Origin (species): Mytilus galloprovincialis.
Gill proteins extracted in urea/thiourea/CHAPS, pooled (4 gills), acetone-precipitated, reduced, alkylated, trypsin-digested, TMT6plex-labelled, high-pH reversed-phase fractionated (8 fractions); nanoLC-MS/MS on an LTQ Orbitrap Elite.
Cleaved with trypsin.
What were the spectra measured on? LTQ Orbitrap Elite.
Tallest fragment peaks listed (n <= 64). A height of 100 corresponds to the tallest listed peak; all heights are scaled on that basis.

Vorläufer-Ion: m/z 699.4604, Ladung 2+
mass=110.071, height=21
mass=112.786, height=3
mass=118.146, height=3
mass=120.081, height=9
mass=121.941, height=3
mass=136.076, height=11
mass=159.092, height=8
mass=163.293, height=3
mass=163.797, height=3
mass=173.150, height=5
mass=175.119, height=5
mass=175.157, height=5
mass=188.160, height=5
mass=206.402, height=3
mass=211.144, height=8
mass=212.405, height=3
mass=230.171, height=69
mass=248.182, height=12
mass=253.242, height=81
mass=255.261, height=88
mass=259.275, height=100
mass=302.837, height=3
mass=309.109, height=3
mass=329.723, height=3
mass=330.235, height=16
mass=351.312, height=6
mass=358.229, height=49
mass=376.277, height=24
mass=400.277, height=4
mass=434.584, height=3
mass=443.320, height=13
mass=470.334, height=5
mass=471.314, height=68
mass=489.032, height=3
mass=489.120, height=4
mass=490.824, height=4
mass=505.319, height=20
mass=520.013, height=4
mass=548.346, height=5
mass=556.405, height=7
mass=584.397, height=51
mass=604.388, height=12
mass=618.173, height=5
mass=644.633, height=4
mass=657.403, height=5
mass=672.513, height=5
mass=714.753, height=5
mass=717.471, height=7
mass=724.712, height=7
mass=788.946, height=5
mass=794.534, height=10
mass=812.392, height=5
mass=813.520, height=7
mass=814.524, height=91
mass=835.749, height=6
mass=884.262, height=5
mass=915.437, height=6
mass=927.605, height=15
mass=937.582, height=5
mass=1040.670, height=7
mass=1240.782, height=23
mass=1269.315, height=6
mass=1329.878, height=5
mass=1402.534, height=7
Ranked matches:
1) (+229.16)-QLLPLVEK(+229.16)	99%
Error: +0.2 ppm; Share of listed intensity explained: 45%; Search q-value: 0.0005
Labelled peaks:
mass=110.071, height=21 = none
mass=112.786, height=3 = none
mass=118.146, height=3 = none
mass=120.081, height=9 = none
mass=121.941, height=3 = none
mass=136.076, height=11 = none
mass=159.092, height=8 = none
mass=163.293, height=3 = none
mass=163.797, height=3 = none
mass=173.150, height=5 = none
mass=175.119, height=5 = none
mass=175.157, height=5 = none
mass=188.160, height=5 = none
mass=206.402, height=3 = none
mass=211.144, height=8 = none
mass=212.405, height=3 = none
mass=230.171, height=69 = tag ion
mass=248.182, height=12 = none
mass=253.242, height=81 = none
mass=255.261, height=88 = none
mass=259.275, height=100 = none
mass=302.837, height=3 = none
mass=309.109, height=3 = none
mass=329.723, height=3 = none
mass=330.235, height=16 = a1
mass=351.312, height=6 = none
mass=358.229, height=49 = b1
mass=376.277, height=24 = y1
mass=400.277, height=4 = none
mass=434.584, height=3 = none
mass=443.320, height=13 = a2
mass=470.334, height=5 = none
mass=471.314, height=68 = b2
mass=489.032, height=3 = none
mass=489.120, height=4 = none
mass=490.824, height=4 = none
mass=505.319, height=20 = y2
mass=520.013, height=4 = none
mass=548.346, height=5 = none
mass=556.405, height=7 = a3
mass=584.397, height=51 = b3
mass=604.388, height=12 = y3
mass=618.173, height=5 = none
mass=644.633, height=4 = none
mass=657.403, height=5 = none
mass=672.513, height=5 = none
mass=714.753, height=5 = none
mass=717.471, height=7 = y4
mass=724.712, height=7 = none
mass=788.946, height=5 = none
mass=794.534, height=10 = b5
mass=812.392, height=5 = none
mass=813.520, height=7 = none
mass=814.524, height=91 = y5
mass=835.749, height=6 = none
mass=884.262, height=5 = none
mass=915.437, height=6 = none
mass=927.605, height=15 = y6
mass=937.582, height=5 = none
mass=1040.670, height=7 = none
mass=1240.782, height=23 = none
mass=1269.315, height=6 = none
mass=1329.878, height=5 = none
mass=1402.534, height=7 = none